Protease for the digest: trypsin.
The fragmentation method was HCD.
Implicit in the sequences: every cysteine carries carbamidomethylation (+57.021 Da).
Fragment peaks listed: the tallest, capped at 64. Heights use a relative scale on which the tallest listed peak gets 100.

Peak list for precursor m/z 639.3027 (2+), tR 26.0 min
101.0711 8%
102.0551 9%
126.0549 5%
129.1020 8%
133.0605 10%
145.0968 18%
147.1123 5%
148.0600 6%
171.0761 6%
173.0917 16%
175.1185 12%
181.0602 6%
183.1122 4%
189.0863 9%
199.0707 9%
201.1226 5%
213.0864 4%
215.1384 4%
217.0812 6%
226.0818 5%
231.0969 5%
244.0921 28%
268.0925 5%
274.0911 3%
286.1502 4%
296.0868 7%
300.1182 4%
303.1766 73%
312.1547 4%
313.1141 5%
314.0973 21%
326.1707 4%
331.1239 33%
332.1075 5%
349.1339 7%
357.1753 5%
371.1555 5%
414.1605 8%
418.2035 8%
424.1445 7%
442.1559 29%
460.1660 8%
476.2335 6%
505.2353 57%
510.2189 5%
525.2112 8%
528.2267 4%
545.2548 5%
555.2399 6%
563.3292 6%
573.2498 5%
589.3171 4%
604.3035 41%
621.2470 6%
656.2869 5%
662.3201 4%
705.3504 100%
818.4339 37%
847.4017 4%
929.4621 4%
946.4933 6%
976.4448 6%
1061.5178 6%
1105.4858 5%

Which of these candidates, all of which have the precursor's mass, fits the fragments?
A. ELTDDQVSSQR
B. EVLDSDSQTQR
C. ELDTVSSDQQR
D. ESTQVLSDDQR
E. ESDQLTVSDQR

E. How many b and y ions match? 2 for A, 2 for B, 2 for C, 6 for D and 13 for E.

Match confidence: almost certain, 99%
Ion assignments: y6 at 705.3504 | y2 at 303.1766 | y4 at 505.2353 | y5 at 604.3035 | y7 at 818.4339 | internal SDQ at 331.1239 | b4-H2O at 442.1559 | internal DQ at 244.0921 | b3-H2O at 314.0973 | y1 at 175.1185 | a1 at 102.0551 | b2-H2O at 199.0707 | a2 at 189.0863 | b4 at 460.1660 | y3 at 418.2035 | Q immonium at 101.0711 | y9 at 1061.5178 | y8 at 946.4933 | b5-H2O at 555.2399 | b2 at 217.0812 | internal SDQ-H2O at 313.1141 | internal TV at 201.1226 | b6-H2O at 656.2869 | b5 at 573.2498 | internal DQL at 357.1753 | b3 at 332.1075 | a5 at 545.2548 | y2-NH3 at 286.1502 | internal TV-H2O at 183.1122 | internal LT at 215.1384 | y8-NH3 at 929.4621
Further peaks fit a co-eluting peptide: TAEEEELAEEK (2+, m/z 639.29): y1 at 147.1123 | b2 at 173.0917 | y4 at 476.2335 | y5 at 589.3171 | y7 at 847.4017 | y8 at 976.4448 | y9 at 1105.4858